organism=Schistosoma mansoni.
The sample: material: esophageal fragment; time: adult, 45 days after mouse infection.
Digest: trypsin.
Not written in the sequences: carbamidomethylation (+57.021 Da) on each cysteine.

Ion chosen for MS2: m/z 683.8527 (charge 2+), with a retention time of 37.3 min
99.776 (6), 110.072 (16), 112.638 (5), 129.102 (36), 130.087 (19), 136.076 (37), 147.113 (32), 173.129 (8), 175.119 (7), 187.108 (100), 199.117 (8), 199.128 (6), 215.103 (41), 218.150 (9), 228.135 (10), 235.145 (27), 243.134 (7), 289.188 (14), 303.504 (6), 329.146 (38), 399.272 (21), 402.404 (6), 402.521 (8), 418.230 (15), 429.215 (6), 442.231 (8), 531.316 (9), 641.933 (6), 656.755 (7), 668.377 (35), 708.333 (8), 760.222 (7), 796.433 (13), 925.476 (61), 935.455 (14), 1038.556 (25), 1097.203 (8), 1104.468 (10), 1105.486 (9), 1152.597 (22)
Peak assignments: 147.113 y1; 218.150 y2; 289.188 y3; 418.230 y4; 531.316 y5; 668.377 y6; 796.433 y7; 925.476 y8; 1038.556 y9; 1152.597 y10; 215.103 b2; 329.146 b3; 442.231 b4; 129.102 y1-18; 130.087 y1-17; 187.108 a2; 228.135 internal NL; 243.134 internal LE; 110.072 imm. H
Proposed sequence: DVNLEQHLEAAK (firm, 99%)
PTMs: none
Calculated mass: 1365.6888 Da
Mass error: +1.5 ppm
Share of listed intensity explained: 70%
Bonds covered: 10 of 11
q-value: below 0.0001
Stretches of unproven order: D1-V2